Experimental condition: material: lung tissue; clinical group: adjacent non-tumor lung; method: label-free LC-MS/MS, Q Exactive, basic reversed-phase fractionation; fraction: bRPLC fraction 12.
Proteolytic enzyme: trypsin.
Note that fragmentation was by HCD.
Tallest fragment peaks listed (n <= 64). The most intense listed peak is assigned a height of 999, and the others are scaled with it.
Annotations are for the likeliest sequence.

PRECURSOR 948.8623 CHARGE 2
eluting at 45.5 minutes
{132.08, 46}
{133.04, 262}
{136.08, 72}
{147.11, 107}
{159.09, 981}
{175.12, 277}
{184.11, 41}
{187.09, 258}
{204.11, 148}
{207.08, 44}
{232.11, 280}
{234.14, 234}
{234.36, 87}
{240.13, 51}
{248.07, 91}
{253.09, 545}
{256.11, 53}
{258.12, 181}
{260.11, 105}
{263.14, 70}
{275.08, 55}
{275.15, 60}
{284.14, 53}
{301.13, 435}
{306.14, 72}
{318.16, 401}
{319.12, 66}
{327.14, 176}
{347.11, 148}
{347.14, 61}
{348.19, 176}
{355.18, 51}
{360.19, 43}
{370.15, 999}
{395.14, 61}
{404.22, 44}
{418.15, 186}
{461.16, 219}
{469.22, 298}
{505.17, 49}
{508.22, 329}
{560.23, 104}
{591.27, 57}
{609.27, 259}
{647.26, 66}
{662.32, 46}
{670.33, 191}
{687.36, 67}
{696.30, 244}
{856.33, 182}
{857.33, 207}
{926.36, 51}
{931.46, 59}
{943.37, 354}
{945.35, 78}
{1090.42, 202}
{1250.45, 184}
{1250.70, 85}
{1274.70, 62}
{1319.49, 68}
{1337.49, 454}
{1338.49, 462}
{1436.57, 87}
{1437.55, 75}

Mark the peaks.
133.04 imm C(cam)
147.11 y1
159.09 imm W
232.11 internal C[Carbamidomethyl]V-CO
234.14 y2
248.07 internal SC[Carbamidomethyl]
260.11 internal C[Carbamidomethyl]V
275.08 internal C[Carbamidomethyl]N
301.13 b2
348.19 y3
395.14 internal SC[Carbamidomethyl]F
461.16 b3
508.22 y4
560.23 b4
609.27 y5
647.26 b5
696.30 y6
856.33 y7
943.37 y8
1090.42 y9
1250.45 y10
1319.49 y11-H2O
1337.49 y11
1338.49 y11 isotope
1436.57 y12

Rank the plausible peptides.
#1 [Carbamyl]-AWC[Carbamidomethyl]VSC[Carbamidomethyl]FSC[Carbamidomethyl]STC[Carbamidomethyl]NSK - 0.99

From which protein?
LIM and senescent cell antigen-like-containing domain protein 2 (LIMS2, Q7Z4I7), residues 275 to 289.